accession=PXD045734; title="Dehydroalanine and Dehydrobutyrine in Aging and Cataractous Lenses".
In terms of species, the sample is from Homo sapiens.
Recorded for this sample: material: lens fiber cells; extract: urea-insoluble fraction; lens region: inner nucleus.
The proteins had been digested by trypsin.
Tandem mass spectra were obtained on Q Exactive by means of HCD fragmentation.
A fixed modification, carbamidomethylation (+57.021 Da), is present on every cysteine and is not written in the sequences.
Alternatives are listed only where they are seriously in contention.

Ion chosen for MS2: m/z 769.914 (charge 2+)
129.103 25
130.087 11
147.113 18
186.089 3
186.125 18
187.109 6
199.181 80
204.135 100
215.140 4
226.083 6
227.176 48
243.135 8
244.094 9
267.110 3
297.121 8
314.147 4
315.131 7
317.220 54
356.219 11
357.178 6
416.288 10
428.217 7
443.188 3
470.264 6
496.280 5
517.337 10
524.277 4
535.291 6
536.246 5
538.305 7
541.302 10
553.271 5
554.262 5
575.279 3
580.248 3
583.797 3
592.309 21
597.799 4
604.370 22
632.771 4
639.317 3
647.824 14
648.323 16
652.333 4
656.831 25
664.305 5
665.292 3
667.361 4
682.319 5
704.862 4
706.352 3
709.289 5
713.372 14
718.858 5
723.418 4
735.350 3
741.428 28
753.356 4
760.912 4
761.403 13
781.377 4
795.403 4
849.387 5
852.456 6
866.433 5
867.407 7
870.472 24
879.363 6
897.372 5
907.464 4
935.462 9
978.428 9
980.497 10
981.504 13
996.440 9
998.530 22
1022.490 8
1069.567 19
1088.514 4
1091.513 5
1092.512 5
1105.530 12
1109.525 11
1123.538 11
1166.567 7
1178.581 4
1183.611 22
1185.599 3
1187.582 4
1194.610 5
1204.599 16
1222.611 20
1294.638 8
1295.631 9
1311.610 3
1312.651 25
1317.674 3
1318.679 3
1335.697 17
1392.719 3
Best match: LLENAQEHSTVIGK
Match confidence: firm
Modifications: none | Calculated mass: 1537.8100 Da | Share of listed intensity explained: 83% | Bonds covered: 13 of 13 | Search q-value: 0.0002 | Taxon: Homo sapiens
Identified fragments:
129.103,y1-H2O
130.087,y1-NH3
147.113,y1
186.089,NA internal
186.125,y2-H2O
187.109,y2-NH3
199.181,a2
204.135,y2
215.140,LE-CO internal
226.083,EN-H2O internal
227.176,b2
243.135,LE internal
244.094,EN internal
267.110,EH internal
297.121,ENA-H2O internal
314.147,NAQ internal
315.131,ENA internal
317.220,y3
356.219,b3
357.178,LEN internal
416.288,y4
428.217,LENA internal
443.188,ENAQ internal
470.264,b4
517.337,y5
524.277,b5-NH3
535.291,y10²⁺
541.302,b5
553.271,b10-H2O²⁺
583.797,y11-NH3²⁺
592.309,y11²⁺
604.370,y6
647.824,y12-H2O²⁺
648.323,y12-NH3²⁺
652.333,b6-NH3
656.831,y12²⁺
704.862,y13-NH3²⁺
713.372,y13²⁺
723.418,y7-H2O
741.428,y7
760.912,precursor-H2O²⁺
761.403,precursor-NH3²⁺
781.377,b7-NH3
852.456,y8-H2O
870.472,y8
907.464,a8
935.462,b8
981.504,y9-NH3
998.530,y9
1022.490,b9
1069.567,y10
1105.530,b10-H2O
1123.538,b10
1183.611,y11
1194.610,a11
1204.599,b11-H2O
1222.611,b11
1294.638,y12-H2O
1295.631,y12-NH3
1312.651,y12
1317.674,b12-H2O
1318.679,b12-NH3
1335.697,b12
1392.719,b13